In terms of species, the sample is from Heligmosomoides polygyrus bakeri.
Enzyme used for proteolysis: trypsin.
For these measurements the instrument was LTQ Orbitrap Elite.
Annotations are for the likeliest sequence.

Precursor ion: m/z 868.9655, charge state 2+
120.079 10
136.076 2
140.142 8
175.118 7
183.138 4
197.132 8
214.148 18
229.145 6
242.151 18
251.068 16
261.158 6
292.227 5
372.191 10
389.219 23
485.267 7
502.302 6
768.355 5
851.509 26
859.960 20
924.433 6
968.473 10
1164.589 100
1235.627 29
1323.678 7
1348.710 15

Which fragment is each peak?
175.12 (y1+ +R); 768.36 (y6+); 968.47 (y8+ +SL); 1164.59 (y10+ +PV); 1235.63 (y11+ +A); 1348.71 (y12+ +L); 242.15 (b2+ +QL); 389.22 (b3+ +F); 502.30 (b4+ +L); 372.19 (b3-NH3+); 859.96 (p-H2O++); 261.16 (LF internal); 120.08 (Imm-F)

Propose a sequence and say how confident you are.
QLFLAPVSLFC(mmts)PSLR, 99%

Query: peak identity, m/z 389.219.
The peak at m/z 389.219 comes from b3+, that is, the first 3 residues (QLF), charge 1+.

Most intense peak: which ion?
The peak at m/z 1164.589 is assigned to y10+, which represents the last 10 residues (PVSLFCPSLR), charge 1+.